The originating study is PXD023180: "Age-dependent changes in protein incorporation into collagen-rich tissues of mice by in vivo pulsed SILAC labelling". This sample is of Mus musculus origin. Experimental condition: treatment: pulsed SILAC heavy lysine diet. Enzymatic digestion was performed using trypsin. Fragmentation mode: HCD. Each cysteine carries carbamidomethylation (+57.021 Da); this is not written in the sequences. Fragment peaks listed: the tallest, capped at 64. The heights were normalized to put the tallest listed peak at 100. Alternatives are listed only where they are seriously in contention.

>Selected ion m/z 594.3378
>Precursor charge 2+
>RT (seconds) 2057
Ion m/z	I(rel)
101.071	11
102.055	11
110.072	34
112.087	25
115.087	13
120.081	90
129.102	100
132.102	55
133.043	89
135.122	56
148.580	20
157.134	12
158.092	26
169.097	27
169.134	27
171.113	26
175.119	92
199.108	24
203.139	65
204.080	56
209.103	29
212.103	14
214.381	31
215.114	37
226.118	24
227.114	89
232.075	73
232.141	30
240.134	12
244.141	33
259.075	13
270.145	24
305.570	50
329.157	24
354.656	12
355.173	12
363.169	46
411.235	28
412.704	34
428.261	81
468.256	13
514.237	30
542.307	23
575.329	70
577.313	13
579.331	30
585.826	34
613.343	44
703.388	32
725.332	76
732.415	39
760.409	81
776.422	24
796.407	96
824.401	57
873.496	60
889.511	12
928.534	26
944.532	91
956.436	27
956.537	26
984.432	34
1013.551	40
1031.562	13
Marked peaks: 175.119 y1 +R, 232.141 y2 +G, 428.261 y4 +PV, 575.329 y5 +F, 703.388 y6 +Q, 873.496 y8 +GL, 944.532 y9 +A, 244.141 b2 +SR, 613.343 b6, 760.409 b7 +F, 956.537 b9 +PV, 1013.551 b10 +G, 158.092 y1-NH3, 215.114 y2-NH3, 411.235 y4-NH3, 542.307 y10-NH3++, 227.114 b2-NH3, 355.173 b4-NH3, 468.256 b5-NH3, 732.415 a7, 928.534 a9, 585.826 parent-NH3++, 171.113 GL internal, 101.071 Imm-Q, 112.087 Imm-R-NH3, 120.081 Imm-F
Assignment: SRAGLQFPVGR - secure
Modifications: none | Formula: C52H86N18O14 | Monoisotopic mass: 1186.6571 Da | Peptide ends: one end was not made by the enzyme | Order taken from the database: S1-R2, G4-L5, P8-V9